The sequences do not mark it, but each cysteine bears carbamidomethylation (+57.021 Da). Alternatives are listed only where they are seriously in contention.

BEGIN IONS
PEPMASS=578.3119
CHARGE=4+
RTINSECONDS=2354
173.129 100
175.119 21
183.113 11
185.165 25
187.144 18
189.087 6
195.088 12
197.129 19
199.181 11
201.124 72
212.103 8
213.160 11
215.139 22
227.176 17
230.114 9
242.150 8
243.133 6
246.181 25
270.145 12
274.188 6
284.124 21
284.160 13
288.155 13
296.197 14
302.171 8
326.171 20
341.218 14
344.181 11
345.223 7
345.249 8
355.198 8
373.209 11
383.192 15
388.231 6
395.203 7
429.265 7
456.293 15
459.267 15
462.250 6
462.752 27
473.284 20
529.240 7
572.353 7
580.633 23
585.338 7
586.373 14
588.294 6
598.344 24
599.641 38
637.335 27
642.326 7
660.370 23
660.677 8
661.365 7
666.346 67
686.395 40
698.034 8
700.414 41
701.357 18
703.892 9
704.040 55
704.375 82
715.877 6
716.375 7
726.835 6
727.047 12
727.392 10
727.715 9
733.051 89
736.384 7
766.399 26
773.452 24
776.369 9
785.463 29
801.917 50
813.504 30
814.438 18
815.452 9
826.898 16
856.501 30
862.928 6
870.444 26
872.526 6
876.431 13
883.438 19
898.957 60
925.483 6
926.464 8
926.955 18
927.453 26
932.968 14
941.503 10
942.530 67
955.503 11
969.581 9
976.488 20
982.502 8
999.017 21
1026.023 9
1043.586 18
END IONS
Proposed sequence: LSLSIGHATCLQGDRLNEVVK (0.99)
Mods: only the fixed ones
Calculated monoisotopic mass: 2309.2162 Da
Mass error: +1.0 ppm
Intensity explained: 44%
Bonds covered: 12 of 20
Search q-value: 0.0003
From protein: Diguanylate cyclase (H16_A0969, Q0KD09)
Position in protein: 457-477
Observed mass: 2309.218 Da
Annotation: y3(2+) = 173.129 | b2-H2O = 183.113 | b2 = 201.124 | y2 = 246.181 | internal-SLS-H2O = 270.145 | internal-SLS = 288.155 | b3-H2O = 296.197 | y3 = 345.249 | internal-SIGH = 395.203 | y7(2+) = 429.265 | y15(3+) = 580.633 | y16(3+) = 599.641 | y17(3+) = 637.335 | y18(3+) = 666.346 | y19(3+) = 704.040 | y19(3+) iso1 = 704.375 | y12(2+) = 715.877 | y12(2+) iso1 = 716.375 | y20(3+) = 733.051 | y13(2+) = 766.399 | y14(2+) = 801.917 | y15(2+) = 870.444 | y16(2+) = 898.957 | y17(2+) = 955.503 | y18(2+) = 999.017
Probable second peptide in the scan: LTELNLQAVR/2 at m/z 578.84, with y1 = 175.119 | b2 = 215.139 | y2 = 274.188 | b3 = 344.181 | y3 = 345.223 | y4 = 473.284 | y6 = 700.414 | y8 = 942.530 | y9 = 1043.586

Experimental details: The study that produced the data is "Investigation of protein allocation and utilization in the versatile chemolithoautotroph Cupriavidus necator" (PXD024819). This sample is of Cupriavidus necator H16 origin. Sample details: strain: H16 (DSM 428); genome: GCA_000009285.2; material: whole cells; setting: chemostat steady state; medium: minimal medium, ammonium limitation (fructose carbon source); dilution rate: 0.20 per hour. Digest: trypsin. Mass spectrometer: Q Exactive HF. Fragmentation method: HCD.